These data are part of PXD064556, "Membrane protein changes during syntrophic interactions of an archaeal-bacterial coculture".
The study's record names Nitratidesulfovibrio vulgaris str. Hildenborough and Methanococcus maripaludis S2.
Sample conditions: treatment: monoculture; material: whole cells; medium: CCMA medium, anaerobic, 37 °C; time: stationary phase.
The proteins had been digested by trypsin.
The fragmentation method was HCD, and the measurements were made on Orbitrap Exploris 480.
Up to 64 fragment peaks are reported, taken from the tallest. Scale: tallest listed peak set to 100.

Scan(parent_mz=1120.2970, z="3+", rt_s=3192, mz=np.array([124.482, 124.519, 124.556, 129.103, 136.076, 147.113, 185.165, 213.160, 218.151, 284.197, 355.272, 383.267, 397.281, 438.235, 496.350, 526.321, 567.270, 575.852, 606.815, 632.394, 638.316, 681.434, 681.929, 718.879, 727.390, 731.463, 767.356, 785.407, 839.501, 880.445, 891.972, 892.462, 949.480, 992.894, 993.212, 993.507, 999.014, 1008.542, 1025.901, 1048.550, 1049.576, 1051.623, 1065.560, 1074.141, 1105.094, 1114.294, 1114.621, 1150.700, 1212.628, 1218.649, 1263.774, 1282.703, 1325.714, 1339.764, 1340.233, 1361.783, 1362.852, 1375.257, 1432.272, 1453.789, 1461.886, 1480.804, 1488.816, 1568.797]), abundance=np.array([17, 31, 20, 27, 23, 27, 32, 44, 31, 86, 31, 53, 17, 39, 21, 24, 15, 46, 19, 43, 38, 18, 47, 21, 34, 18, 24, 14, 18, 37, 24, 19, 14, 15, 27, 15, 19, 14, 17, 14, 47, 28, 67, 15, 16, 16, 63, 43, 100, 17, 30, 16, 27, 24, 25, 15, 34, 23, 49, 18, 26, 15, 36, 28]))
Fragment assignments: y1 +K (147.113), y2 +A (218.151), y4 +GY (438.235), y6 +AE (638.316), y7 +E (767.356), y8 +L (880.445), y9 +K (1008.542), y10 +G (1065.560), y11 +F (1212.628), y11++ (606.815), y12 +I (1325.714), y13 +Q (1453.789), y13++ (727.390), y14 +D (1568.797), y16++ +TL (891.972), y17++ +D (949.480), y18++ +V (999.014), y19++ +V (1048.550), y20++ +L (1105.094), y22++ +QV (1218.649), y23++ +K (1282.703), y25++ +AN (1375.257), y26++ +N (1432.272), y27++ +L (1488.816), y28+++ +V (1025.901), y29+++ +A (1049.576), b2 +LV (213.160), b3 +A (284.197), b4 +V (383.267), b5 +L (496.350), b7 +NA (681.434), b10 +NKQ (1051.623), b10++ (526.321), b11 +V (1150.700), b11++ (575.852), b12 +L (1263.774), b12++ (632.394), b13 +V (1362.852), b13++ (681.929), b14++ +V (731.463), b16++ +DT (839.501), b20++ (1074.141), y1-H2O (129.103), y13-NH3++ (718.879), a2 (185.165), a4 (355.272), precursor-H2O+++ (1114.294), precursor-NH3+++ (1114.621), immonium Y (136.076)
Potential peptides:
1. LVAVLNANKQVLVVDTLDQIFGKLEAEGYAK, 99%
Elemental formula: C153H252N38O46 | Explained intensity: 84% | Cleavages seen: 27 of 30 | Protein match: Small ribosomal subunit protein eS24 (rps24e, P61193) | Organism: Methanococcus maripaludis | Precursor neutral mass: 3357.869 Da | Residues whose order the peaks leave open: L1-V2, A26-E27, G28-Y29